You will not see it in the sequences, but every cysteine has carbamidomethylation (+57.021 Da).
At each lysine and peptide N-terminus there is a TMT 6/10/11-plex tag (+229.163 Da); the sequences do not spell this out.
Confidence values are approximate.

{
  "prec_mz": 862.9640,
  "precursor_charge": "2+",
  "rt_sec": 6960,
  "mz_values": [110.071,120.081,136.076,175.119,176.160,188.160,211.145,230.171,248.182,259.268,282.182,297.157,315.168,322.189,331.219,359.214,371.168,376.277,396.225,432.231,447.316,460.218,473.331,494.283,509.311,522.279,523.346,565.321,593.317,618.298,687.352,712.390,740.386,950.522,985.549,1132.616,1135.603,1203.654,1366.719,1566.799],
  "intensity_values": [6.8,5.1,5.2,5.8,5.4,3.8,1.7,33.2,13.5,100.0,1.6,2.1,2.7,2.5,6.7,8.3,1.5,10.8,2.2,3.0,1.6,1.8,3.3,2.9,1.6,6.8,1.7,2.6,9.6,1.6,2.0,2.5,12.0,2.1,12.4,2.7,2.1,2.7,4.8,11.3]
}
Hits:
  EYAFPIANINTSR	0.99
PTMs: only the fixed ones | Elemental formula: C75[13C]4H122N19[15N]O23 | Theoretical neutral mass: 1723.9096 Da | Error: +2.2 ppm | Share of listed intensity explained: 44% | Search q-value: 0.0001 | Protein: NADH dehydrogenase-like protein YumB (yumB, O05267) | Residues: 123-135 | Taxon: Bacillus subtilis
Identified fragments: 120.08 imm F, 136.08 imm Y, 175.12 y(1), 230.17 tag ion, 282.18 internal-PIA, 331.22 a(1), 359.21 b(1), 396.23 internal-PIAN, 460.22 y(4)-NH3, 494.28 a(2), 509.31 internal-PIANI, 522.28 b(2), 565.32 a(3), 593.32 b(3), 687.35 y(6)-NH3, 712.39 a(4), 740.39 b(4), 950.52 b(6), 985.55 y(9), 1132.62 y(10), 1135.60 b(8), 1203.65 y(11), 1366.72 y(12)

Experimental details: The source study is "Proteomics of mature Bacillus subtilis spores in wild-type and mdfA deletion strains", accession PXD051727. Sample: Bacillus subtilis PY79. Proteins were proteolysed with trypsin. MS used: Orbitrap Fusion.